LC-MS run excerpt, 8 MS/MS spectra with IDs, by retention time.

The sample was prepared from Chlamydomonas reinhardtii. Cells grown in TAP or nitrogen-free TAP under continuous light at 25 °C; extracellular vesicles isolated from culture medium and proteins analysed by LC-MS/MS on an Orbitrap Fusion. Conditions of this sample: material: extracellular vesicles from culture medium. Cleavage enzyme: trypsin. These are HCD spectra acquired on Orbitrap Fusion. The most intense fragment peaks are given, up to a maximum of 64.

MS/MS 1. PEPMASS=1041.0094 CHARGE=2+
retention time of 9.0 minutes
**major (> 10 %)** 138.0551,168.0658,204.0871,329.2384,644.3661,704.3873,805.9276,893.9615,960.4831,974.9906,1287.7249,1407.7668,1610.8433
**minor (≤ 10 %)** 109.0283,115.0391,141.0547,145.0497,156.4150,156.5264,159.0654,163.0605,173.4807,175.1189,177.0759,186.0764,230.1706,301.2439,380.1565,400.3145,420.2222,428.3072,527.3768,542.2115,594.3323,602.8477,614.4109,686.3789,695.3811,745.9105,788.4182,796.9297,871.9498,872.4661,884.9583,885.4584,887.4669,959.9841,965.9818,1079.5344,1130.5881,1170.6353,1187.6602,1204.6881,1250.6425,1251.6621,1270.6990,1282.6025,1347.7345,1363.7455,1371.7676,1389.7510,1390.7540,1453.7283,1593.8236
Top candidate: (+229.16)-VVVSGNSTGR carrying about 876 Da of N-glycan of unsettled composition
Est. probability: 0.90
Interpreted peaks:
138.06 ox HexNAc fragment
168.07 ox HexNAc-2H2O
175.12 y1
186.08 ox HexNAc-H2O
204.09 ox HexNAc
230.17 tag ion
301.24 a1
329.24 b1
400.31 a2
420.22 y4
428.31 b2
527.38 b3
602.85 Y0^2+
614.41 b4
704.39 Y1^2+
805.93 Y2^2+
1204.69 Y0
1407.77 Y1
1610.84 Y2

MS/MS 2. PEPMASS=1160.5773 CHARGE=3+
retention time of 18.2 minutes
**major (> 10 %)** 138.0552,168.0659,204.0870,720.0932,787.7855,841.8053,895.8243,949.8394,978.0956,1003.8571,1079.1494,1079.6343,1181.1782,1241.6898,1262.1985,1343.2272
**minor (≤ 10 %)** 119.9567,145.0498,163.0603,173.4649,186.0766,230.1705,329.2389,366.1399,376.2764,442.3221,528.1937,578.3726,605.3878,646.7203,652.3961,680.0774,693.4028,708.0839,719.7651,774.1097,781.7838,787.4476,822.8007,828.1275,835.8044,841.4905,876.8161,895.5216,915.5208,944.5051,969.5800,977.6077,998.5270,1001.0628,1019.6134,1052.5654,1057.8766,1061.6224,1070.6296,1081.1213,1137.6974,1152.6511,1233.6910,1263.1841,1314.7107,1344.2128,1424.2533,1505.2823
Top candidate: (+229.16)-VLYN(+1524.53)VSK(+229.16)DTTK(+229.16)
Est. probability: 0.90
Modifications: a TMT 6/10/11-plex tag on the N-terminus, an N-glycan of composition HexNAc2Hex6Fuc1 on N4, a TMT 6/10/11-plex tag on K7 and a TMT 6/10/11-plex tag on K11 | Formula: C138[13C]12H250N19[15N]3O69 | Mass error: +1.6 ppm | Bonds covered: 7 of 10 | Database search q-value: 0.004 | From protein: Flagellar associated protein (CHLRE_02g077800v5, A0A2K3E0C1) | Order not fixed by the main ion series: N4-V5, S6-K7
Interpreted peaks:
138.06 ox HexNAc fragment
168.07 ox HexNAc-2H2O
186.08 ox HexNAc-H2O
204.09 ox HexNAc
230.17 tag ion
329.24 b1
366.14 ox HexHexNAc
376.28 y1
442.32 b2
528.19 ox Hex2HexNAc
578.37 y3
605.39 b3
652.40 Y0^3+
693.40 y4
720.09 Y1^3+
787.79 Y2^3+
841.81 Y3^3+
895.82 Y4^3+
949.84 Y5^3+
978.10 Y0^2+
1079.63 Y1^2+
1137.70 y6
1152.65 Y1+Fuc^2+
1181.18 Y2^2+
1262.20 Y3^2+
1343.23 Y4^2+
1424.25 Y5^2+

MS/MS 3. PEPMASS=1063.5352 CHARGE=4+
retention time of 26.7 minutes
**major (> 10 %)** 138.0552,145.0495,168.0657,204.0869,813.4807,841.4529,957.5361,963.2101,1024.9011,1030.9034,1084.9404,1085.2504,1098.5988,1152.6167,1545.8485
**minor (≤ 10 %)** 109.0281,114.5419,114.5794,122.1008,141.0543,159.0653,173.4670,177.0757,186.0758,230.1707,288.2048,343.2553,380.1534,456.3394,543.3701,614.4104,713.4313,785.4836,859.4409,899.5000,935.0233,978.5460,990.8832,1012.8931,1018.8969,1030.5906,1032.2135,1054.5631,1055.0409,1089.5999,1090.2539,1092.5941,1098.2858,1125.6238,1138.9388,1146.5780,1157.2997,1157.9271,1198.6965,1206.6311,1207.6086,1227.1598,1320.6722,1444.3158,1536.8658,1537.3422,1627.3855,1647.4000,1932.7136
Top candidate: (+229.16)-LLSAGNFSAGDTVNIK(+229.16)PQQAELR, glycosylated (about 1363 Da of glycan, composition uncertain), taking the precursor as the M+1 isotope peak
Est. probability: 0.90
Interpreted peaks:
138.06 ox HexNAc fragment
168.07 ox HexNAc-2H2O
186.08 ox HexNAc-H2O
204.09 ox HexNAc
230.17 tag ion
288.20 y2
343.26 b1
456.34 b2
543.37 b3
614.41 b4
713.43 y10^2+
785.48 b6
813.48 y12^2+
841.45 y7
899.50 y14^2+
935.02 y15^2+
963.21 Y0^3+
978.55 y16^2+
1030.90 Y1^3+
1098.60 Y2^3+
1152.62 Y3^3+
1198.70 y8
1206.63 Y4^3+
1444.32 Y0^2+
1545.85 Y1^2+
1647.40 Y2^2+

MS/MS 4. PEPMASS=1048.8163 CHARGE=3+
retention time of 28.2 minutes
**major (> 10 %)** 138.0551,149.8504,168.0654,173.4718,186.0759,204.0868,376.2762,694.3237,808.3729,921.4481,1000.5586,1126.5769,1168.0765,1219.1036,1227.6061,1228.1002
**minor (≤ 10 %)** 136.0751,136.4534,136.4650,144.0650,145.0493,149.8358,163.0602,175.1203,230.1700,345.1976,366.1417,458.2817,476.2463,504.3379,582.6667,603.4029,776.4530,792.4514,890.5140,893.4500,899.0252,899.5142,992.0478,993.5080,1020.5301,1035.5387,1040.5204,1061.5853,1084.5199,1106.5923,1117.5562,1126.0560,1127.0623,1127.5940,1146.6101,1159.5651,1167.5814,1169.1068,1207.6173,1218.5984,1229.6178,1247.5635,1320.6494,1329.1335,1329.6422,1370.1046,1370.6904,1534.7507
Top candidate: (+229.16)-DYADNIYYTLSLN(+892.32)ATER via the M+1 peak
Est. probability: 0.90
Modifications: a TMT 6/10/11-plex tag on the N-terminus and an N-glycan of composition HexNAc2Hex3 on N13 | Formula: C131[13C]4H208N25[15N]O59 | Bonds covered: 8 of 16 | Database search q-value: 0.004 | From protein: Cell wall glycoprotein GP2 (gp2, A1KR25) | Order not fixed by the main ion series: Y2-D4, T9-N13, A14-E16
Interpreted peaks:
136.08 immonium Y
138.06 ox HexNAc fragment
144.07 ox HexNAc fragment
168.07 ox HexNAc-2H2O
175.12 y1
186.08 ox HexNAc-H2O
204.09 ox HexNAc
230.17 tag ion
345.20 b1
366.14 ox HexHexNAc
476.25 y4
694.32 b4
808.37 b5
921.45 b6
1084.52 b7
1126.06 Y0^2+
1167.58 y10
1227.61 Y1^2+
1228.10 Y1^2+ M+1
1247.56 b8
1329.13 Y2^2+
1329.64 Y2^2+ M+1

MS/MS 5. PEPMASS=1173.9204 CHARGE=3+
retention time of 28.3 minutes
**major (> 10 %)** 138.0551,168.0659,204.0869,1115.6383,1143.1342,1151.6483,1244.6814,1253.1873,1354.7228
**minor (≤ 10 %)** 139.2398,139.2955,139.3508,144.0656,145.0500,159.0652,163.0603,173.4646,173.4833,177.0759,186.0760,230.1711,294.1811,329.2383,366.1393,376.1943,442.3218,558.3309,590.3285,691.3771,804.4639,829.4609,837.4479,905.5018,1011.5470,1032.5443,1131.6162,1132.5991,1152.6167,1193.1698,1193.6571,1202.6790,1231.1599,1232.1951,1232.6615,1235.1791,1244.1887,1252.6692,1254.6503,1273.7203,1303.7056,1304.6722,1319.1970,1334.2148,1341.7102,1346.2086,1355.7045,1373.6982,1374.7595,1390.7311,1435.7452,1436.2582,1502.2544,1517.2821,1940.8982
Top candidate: (+229.16)-VLNGSEVTASPITLTTLNSR, glycosylated (about 1216 Da of glycan, composition uncertain), taking the precursor as the M+1 isotope peak
Est. probability: 0.90
Interpreted peaks:
138.06 ox HexNAc fragment
144.07 ox HexNAc fragment
168.07 ox HexNAc-2H2O
186.08 ox HexNAc-H2O
204.09 ox HexNAc
230.17 tag ion
329.24 b1
366.14 ox HexHexNAc
376.19 y3
442.32 b2
558.33 y10^2+
590.33 y5
691.38 y6
804.46 y7
829.46 b6
905.50 y8
1011.55 b8-H2O
1115.64 y10
1151.65 Y0^2+
1202.68 y11
1253.19 Y1^2+
1273.72 y12
1354.72 Y2^2+
1374.76 y13
1435.75 Y3^2+
1436.26 Y3^2+ M+1

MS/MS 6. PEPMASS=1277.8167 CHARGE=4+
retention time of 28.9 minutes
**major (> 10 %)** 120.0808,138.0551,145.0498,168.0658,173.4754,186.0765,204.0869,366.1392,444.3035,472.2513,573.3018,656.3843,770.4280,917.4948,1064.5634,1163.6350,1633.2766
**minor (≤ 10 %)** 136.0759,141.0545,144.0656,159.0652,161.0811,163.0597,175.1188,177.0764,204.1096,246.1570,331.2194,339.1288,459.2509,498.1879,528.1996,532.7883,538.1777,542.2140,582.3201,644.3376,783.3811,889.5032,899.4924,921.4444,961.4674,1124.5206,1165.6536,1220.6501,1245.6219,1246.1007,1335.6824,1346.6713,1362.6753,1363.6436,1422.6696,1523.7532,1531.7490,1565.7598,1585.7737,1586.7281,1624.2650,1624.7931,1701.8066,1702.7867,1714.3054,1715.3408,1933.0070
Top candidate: (+229.16)-TIPDGGFFVGDSYDPSSAVYNATPEAR plus an N-glycan near 2044 Da; its composition is open, taking the precursor as the M+2 isotope peak
Est. probability: 0.90
Interpreted peaks:
120.08 immonium F
136.08 immonium Y
138.06 ox HexNAc fragment
144.07 ox HexNAc fragment
168.07 ox HexNAc-2H2O
175.12 y1
186.08 ox HexNAc-H2O
204.09 ox HexNAc
246.16 y2
331.22 b1
366.14 ox HexHexNAc
444.30 b2
472.25 y4
528.20 ox Hex2HexNAc
573.30 y5
644.34 y6
656.38 b4
770.43 b6
889.50 a7
899.49 b7-H2O
917.49 b7
921.44 y8
1064.56 b8
1163.64 b9
1220.65 b10
1335.68 b11
1362.68 y13
1531.75 Y0^2+
1585.77 b13
1633.28 Y1^2+

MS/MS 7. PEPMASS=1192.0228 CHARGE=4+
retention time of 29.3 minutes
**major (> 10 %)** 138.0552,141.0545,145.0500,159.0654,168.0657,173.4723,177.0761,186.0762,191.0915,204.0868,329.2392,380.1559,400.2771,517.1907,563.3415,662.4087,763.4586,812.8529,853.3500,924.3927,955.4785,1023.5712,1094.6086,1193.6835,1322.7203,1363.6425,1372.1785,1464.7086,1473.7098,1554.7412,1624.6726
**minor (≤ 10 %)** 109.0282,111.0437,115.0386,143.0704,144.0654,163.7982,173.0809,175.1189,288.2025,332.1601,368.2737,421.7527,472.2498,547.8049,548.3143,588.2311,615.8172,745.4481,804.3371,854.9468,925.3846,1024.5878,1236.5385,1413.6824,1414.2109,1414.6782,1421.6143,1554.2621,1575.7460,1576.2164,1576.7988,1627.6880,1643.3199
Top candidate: (+229.16)-VAYVTPYAVEPC(+57.02)MQALAGGSC(+57.02)NR with an N-glycan of about 2020 Da, composition not settled, taking the precursor as the M+2 isotope peak
Est. probability: 0.90
Interpreted peaks:
138.06 ox HexNAc fragment
144.07 ox HexNAc fragment
168.07 ox HexNAc-2H2O
175.12 y1
186.08 ox HexNAc-H2O
204.09 ox HexNAc
329.24 b1
332.16 internal PYA
400.28 b2
517.19 internal PC(+57.02)MQ
563.34 b3
588.23 internal PC(+57.02)MQA
662.41 b4
745.45 b5-H2O
763.46 b5
1023.57 b7
1094.61 b8
1193.68 b9
1322.72 b10
1372.18 Y0^2+
1421.61 y13
1473.71 Y1^2+

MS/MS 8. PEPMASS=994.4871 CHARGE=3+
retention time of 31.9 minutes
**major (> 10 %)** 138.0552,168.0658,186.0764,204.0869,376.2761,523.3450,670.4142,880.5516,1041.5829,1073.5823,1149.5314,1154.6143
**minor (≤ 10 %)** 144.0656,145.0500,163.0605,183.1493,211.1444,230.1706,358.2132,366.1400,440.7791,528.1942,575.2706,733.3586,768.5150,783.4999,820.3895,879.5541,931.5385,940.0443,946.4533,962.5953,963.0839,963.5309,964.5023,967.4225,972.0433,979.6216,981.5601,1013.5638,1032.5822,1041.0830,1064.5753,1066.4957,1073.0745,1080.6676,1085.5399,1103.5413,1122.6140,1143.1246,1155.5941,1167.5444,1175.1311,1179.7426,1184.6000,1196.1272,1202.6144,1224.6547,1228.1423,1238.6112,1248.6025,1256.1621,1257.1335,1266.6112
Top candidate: (+229.16)-AN(+1038.38)DSM(+15.99)VTVPLFFK(+229.16)
Est. probability: 0.90
Modifications: a TMT 6/10/11-plex tag on the N-terminus, an N-glycan of composition HexNAc2Hex3Fuc1 on N2, oxidation on M5 and a TMT 6/10/11-plex tag on K13 | Formula: C124[13C]8H211N19[15N]2O53S | Mass error: +0.1 ppm | Bonds covered: 8 of 12 | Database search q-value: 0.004 | From protein: Flagellar associated protein (CHLRE_02g077800v5, A0A2K3E0C1) | Order not fixed by the main ion series: A1-M5
Interpreted peaks:
138.06 ox HexNAc fragment
144.07 ox HexNAc fragment
168.07 ox HexNAc-2H2O
183.15 internal PL-CO
186.08 ox HexNAc-H2O
204.09 ox HexNAc
211.14 internal PL
230.17 tag ion
358.21 internal PLF
366.14 ox HexHexNAc
376.28 y1
440.78 y5^2+
523.35 y2
528.19 ox Hex2HexNAc
670.41 y3
783.50 y4
880.55 y5
946.45 b7-H2O
962.60 y6-NH3
972.04 Y0^2+
979.62 y6
1073.58 Y1^2+
1080.67 y7
1175.13 Y2^2+
1179.74 y8